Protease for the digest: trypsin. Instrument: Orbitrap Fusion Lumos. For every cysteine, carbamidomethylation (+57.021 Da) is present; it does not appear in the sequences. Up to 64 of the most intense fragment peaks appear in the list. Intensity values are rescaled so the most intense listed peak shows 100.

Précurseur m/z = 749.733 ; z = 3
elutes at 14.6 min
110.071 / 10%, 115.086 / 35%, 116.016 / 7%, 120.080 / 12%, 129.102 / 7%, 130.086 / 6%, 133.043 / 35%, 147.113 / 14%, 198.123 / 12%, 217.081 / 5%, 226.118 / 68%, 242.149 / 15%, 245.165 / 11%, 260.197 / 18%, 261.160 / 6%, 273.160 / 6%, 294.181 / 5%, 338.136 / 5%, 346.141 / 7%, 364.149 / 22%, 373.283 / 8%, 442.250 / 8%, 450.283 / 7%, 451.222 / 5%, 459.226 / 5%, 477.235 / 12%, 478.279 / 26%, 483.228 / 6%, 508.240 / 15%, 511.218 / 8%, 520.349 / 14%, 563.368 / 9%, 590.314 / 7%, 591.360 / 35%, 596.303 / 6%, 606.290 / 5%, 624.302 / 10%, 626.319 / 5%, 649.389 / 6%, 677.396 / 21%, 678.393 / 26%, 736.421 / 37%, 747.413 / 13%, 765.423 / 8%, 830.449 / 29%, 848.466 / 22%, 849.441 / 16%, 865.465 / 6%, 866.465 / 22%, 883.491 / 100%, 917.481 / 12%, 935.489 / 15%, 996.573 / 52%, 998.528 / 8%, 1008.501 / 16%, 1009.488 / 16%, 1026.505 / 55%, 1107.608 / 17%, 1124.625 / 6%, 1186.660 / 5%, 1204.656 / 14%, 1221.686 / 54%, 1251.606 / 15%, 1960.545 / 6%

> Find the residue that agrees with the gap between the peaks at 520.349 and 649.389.
The gap comes to 129.040. The residue that fits is glutamate (E), residue mass 129.043.

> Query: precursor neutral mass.
(m/z − 1.00728) × 3 = 2246.177 Da.

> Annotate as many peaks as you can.
ion	m/z
y1 +K	147.113
y2 +L	260.197
y3 +L	373.283
y4 +F	520.349
y5 +E	649.389
y6 +S	736.421
y7 +F	883.491
y7++	442.250
y8 +I	996.573
y9 +Q	1124.625
y10 +P	1221.686
b2 +LQ	242.149
b4 +VH	478.279
b5 +L	591.360
b6 +S	678.393
b7 +S	765.423
b8 +T	866.465
b9 +C	1026.505
b11 +PQ	1251.606
b11++	626.319
y1-H2O	129.102
y1-NH3	130.086
y9-NH3	1107.608
y10-NH3	1204.656
b7-H2O	747.413
b8-H2O	848.466
b8-NH3	849.441
b9-H2O	1008.501
b9-NH3	1009.488
a4	450.283
a5	563.368
internal PQ-CO	198.123
internal SE	217.081
internal PQ	226.118
internal IF	261.160
internal FSE-H2O	346.141
internal FSE	364.149
internal IFSE	477.235
internal FSEF	511.218
imm(H)	110.071
imm(F)	120.080
imm(C(cam))	133.043

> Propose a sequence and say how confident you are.
LQVHLSSTCPQIFSEFLLK, 99%

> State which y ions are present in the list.
y1, y2, y3, y4, y5, y6, y7, y8, y9 and y10.

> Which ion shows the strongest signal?
The ion y7 accounts for m/z 883.491: the last 7 residues (FSEFLLK), charge 1+.

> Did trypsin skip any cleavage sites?
The peptide contains none.

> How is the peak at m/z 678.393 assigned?
m/z 678.393 is assigned as b6, that is, the first 6 residues (LQVHLS), charge 1+.